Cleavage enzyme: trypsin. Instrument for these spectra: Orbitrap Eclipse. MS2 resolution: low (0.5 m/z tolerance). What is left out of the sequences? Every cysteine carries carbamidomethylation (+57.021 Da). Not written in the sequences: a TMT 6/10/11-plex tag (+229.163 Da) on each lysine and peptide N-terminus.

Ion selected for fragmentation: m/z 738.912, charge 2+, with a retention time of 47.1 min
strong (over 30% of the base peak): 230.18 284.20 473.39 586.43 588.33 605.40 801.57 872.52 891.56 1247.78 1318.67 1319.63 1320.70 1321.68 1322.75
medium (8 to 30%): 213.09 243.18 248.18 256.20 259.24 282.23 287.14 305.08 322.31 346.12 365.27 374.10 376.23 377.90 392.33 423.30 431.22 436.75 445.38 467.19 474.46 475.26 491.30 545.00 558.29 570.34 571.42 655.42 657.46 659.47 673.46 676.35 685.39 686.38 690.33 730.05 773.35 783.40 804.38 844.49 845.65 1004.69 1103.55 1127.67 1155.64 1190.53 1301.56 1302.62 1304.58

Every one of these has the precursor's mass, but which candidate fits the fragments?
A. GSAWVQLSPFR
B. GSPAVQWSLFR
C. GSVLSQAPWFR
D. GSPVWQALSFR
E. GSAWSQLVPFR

C fits best. Matched b and y ions: 10 for A, 7 for B, 17 for C, 8 for D and 9 for E.

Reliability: 99%
Fragment ions:
m/z 259.24: a1
m/z 287.14: b1
m/z 322.31: y2
m/z 445.38: a3
m/z 473.39: b3
m/z 474.46: b3 isotope
m/z 491.30: y3-NH3
m/z 586.43: b4
m/z 588.33: y4-NH3
m/z 605.40: y4
m/z 655.42: b5-H2O
m/z 673.46: b5
m/z 676.35: y5
m/z 730.05: prec-H2O^2+
m/z 801.57: b6
m/z 804.38: y6
m/z 872.52: b7
m/z 891.56: y7
m/z 1004.69: y8
m/z 1103.55: y9
m/z 1127.67: a9
m/z 1155.64: b9